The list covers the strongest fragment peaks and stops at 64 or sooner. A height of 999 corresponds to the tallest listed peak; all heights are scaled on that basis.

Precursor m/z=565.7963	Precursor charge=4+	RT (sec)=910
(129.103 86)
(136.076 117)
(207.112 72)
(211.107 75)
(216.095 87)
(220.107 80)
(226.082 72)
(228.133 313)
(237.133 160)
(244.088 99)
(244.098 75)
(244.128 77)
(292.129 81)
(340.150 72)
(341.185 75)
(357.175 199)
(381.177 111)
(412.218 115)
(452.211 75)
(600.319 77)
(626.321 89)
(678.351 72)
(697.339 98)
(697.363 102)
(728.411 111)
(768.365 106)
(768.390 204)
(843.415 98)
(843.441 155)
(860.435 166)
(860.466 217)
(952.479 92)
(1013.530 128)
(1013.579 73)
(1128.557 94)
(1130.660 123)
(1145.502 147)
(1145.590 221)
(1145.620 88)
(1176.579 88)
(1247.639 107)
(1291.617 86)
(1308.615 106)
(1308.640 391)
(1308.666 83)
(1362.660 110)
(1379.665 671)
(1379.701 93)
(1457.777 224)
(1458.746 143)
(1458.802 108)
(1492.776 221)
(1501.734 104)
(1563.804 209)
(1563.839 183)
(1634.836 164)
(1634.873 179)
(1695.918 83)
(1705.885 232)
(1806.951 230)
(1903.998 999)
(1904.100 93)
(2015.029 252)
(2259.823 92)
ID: INEPTAAAIAYGLDKREGEKN, high
Mods: none | Bonds covered: 11 of 20 | Source protein: Endoplasmic reticulum chaperone BiP (HSPA5, P11021) | Residues: 199-219 | Protein's organism: Homo sapiens | Neutral mass: 2259.156 Da | Order not shown by the fragments: I1-N2, G12-D14, K15-N21
Matched peaks: 1903.998 [y18], 228.133 [b2], 2015.029 [y19-H2O], 1705.885 [y16], 1806.951 [y17], 1492.776 [y13], 1145.590 [y10], 860.466 [y7], 1563.804 [y14], 768.390 [b8], 357.175 [b3], 1634.836 [y15], 843.441 [y7-NH3], 136.076 [Y immonium], 412.218 [internal PTAAA], 1362.660 [y12-NH3], 697.363 [b7], 1128.557 [y10-NH3], 1379.701 [y12], 952.479 [y18^2], 626.321 [b6], 1291.617 [y11-NH3], 1308.666 [y11], 292.129 [internal AYG], 244.128 [y2-NH3], 211.107 [b2-NH3], 341.185 [internal PTAA], 340.150 [b3-NH3], 678.351 [y19^3]

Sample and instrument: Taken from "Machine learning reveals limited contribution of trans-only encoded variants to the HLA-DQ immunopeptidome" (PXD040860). Organism(s): Homo sapiens. Sample details: run type: fraction series; strain: IHW09090; material: HLA-homozygous B lymphoblastoid cells; medium: RPMI with 15% fetal bovine serum and sodium pyruvate; extract: HLA-DQ-bound peptides (SPVL3 antibody affinity eluate); fraction: RP-HPLC fraction 21. The peptides were analyzed without enzymatic digestion. The mass spectrometer was TripleTOF 5600.